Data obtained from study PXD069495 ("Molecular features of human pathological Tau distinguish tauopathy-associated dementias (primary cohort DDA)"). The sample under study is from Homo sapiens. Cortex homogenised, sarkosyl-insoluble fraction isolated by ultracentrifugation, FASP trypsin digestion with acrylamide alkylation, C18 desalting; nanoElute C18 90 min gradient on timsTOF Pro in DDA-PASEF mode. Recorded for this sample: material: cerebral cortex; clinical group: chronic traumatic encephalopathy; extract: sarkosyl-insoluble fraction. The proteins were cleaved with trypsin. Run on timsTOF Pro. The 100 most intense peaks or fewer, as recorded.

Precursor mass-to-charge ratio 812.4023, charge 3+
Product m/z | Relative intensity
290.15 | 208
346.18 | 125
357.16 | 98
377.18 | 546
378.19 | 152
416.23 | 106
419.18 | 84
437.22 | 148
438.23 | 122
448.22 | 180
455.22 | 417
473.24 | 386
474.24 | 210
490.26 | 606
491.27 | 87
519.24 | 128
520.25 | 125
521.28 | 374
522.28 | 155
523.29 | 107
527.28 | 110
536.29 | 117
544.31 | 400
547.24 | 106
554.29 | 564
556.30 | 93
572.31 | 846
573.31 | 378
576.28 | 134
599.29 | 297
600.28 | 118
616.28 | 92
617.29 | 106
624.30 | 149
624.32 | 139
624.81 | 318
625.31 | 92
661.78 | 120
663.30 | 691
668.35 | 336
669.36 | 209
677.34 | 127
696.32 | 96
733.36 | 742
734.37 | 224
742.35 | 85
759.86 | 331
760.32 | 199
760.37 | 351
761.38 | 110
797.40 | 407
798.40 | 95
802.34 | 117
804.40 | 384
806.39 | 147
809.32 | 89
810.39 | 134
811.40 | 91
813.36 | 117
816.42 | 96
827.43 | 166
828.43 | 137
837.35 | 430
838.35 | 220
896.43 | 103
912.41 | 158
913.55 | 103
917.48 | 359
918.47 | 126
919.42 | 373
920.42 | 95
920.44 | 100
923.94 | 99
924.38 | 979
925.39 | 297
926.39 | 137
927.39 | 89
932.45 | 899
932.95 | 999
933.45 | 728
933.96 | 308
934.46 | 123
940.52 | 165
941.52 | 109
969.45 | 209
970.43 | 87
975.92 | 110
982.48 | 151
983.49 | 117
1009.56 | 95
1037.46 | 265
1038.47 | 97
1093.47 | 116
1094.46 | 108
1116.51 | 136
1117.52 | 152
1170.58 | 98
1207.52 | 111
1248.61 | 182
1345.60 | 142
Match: GVSASAVPFTPSSPLLSC[Propionamide]SQEGSR
Match probability: 90%
Mods: propionamide on C18; Calculated mass: 2434.1798 Da; Intensity explained: 51%; Protein: ARF GTPase-activating protein GIT1 (GIT1, Q9Y2X7); Observed mass: 2434.185 Da
Ion assignments: 932.95 -> y17 2+ isotope, 924.38 -> y8, 932.45 -> y17 2+, 572.31 -> b7, 933.45 -> y17 2+ 2nd isotope, 663.30 -> y6, 554.29 -> b7-H2O, 837.35 -> y7, 455.22 -> b6-H2O, 544.31 -> a7, 473.24 -> b6, 573.31 -> b7 isotope, 917.48 -> b10, 760.37 -> y22 3+, 759.86 -> y14 2+, 933.96 -> y17 2+ 3rd isotope, 925.39 -> y8 isotope, 1037.46 -> y9, 838.35 -> y7 isotope, 474.24 -> b6 isotope, 448.22 -> y4, 624.30 -> y11 2+, 806.39 -> p-H2O 3+, 926.39 -> y8 2nd isotope, 576.28 -> y5, 810.39 -> y15 2+, 519.24 -> y9 2+, 918.47 -> b10 isotope, 346.18 -> internal PFT, 923.94 -> y17-NH3 2+, 1170.58 -> b13-H2O, 1038.47 -> y9 isotope, 816.42 -> b9, 927.39 -> y8 3rd isotope, 419.18 -> y7 2+